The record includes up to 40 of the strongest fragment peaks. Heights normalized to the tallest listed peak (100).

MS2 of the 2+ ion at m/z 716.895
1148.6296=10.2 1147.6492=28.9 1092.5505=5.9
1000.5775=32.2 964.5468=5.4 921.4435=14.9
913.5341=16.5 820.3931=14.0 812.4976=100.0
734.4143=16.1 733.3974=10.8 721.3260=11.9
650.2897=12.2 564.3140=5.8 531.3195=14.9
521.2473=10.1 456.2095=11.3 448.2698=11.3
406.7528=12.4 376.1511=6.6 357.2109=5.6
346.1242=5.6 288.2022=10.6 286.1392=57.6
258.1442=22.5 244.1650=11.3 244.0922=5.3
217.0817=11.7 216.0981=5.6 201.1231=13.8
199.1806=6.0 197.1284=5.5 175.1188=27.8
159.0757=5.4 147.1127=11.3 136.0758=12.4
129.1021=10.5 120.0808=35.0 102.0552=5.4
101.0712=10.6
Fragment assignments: y_1 175.12 | y_5 531.32 | y_8 812.50 | y_8(2+) 406.75 | y_10 1000.58 | y_11 1147.65 | b_3 286.14 | y_9-H2O(2+) 448.27 | a_3 258.14 | internal-SA 159.08 | internal-IS 201.12 | internal-SAVV 357.21 | Imm-F 120.08
Candidate: DGIFSTPAISAVVR
Probability correct: 0.90
Intensity explained: 58%; Neutral mass: 1431.775 Da

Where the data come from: Organism of origin: Trichoplax sp. H2. Sample details: material: whole animals. Protease: trypsin. Spectra were acquired by HCD fragmentation; the instrument was Q Exactive.